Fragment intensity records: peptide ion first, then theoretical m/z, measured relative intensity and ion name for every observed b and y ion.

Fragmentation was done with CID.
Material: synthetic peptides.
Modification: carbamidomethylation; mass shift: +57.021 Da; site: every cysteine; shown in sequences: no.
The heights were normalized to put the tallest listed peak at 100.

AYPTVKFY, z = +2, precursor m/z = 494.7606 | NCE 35
235.108 10 b2
329.150 6 y2
377.710 100 y6 2+
459.242 1 y7 2+
754.413 30 y6
807.440 1 b7

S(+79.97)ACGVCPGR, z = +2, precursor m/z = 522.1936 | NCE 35
175.119 9 y1
239.043 1 b2
323.160 2 y6 2+
329.193 42 y3
399.073 17 b3
403.176 19 y7 2+
438.694 4 y8 2+
456.095 9 b4
489.224 100 y4
555.163 52 b5
588.292 7 y5
645.314 26 y6
715.194 18 b6
805.344 3 y7
869.268 3 b8

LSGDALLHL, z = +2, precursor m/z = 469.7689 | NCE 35
201.123 33 b2
258.145 2 b3
269.161 10 y2
369.711 2 y7 2+
373.172 13 b4
382.245 18 y3
404.222 20 b8 2+
413.227 11 y8 2+
444.209 7 b5
495.329 14 y4
557.293 7 b6
566.366 19 y5
670.377 4 b7
681.393 7 y6
738.414 100 y7
807.436 8 b8
825.446 34 y8